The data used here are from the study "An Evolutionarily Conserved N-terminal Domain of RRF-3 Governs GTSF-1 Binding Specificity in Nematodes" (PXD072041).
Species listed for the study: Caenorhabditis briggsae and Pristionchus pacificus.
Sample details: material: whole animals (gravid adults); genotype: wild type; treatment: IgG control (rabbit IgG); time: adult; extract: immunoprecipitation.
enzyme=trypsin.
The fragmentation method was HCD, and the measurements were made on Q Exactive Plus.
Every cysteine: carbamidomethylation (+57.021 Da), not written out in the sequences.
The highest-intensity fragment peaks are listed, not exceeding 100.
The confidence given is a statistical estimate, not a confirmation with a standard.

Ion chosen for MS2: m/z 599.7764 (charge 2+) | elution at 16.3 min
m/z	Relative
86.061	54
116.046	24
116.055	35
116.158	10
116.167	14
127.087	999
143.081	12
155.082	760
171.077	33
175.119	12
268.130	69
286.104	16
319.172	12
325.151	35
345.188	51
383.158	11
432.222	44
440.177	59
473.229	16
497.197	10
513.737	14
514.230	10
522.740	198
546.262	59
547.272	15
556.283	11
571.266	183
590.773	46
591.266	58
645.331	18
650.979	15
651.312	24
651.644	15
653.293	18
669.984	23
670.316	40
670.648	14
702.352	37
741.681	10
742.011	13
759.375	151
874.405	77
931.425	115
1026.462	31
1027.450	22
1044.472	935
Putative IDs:
1) GPP[Oxidation]GDGGVNSP[Oxidation]GR	likely, 75%
2) other	long shot, 25%
Measured neutral mass: 1197.538 Da
Fragment ions:
mz,ion
175.12,y1
345.19,y3
432.22,y4
546.26,y5
645.33,y6
702.35,y7
759.38,y8
874.41,y9
931.43,y10
1044.47,y11
522.74,y11^2
571.27,y12^2
155.08,b2
268.13,b3
325.15,b4
440.18,b5
497.20,b6
653.29,b8
1026.46,y11-18
1027.45,y11-17
513.74,y11-18^2
514.23,y11-17^2
127.09,a2
590.77,parent-18^2
591.27,parent-17^2
143.08,internal-P[Oxidation]G-28
171.08,internal-P[Oxidation]G
286.10,internal-P[Oxidation]GD
383.16,internal-PP[Oxidation]GD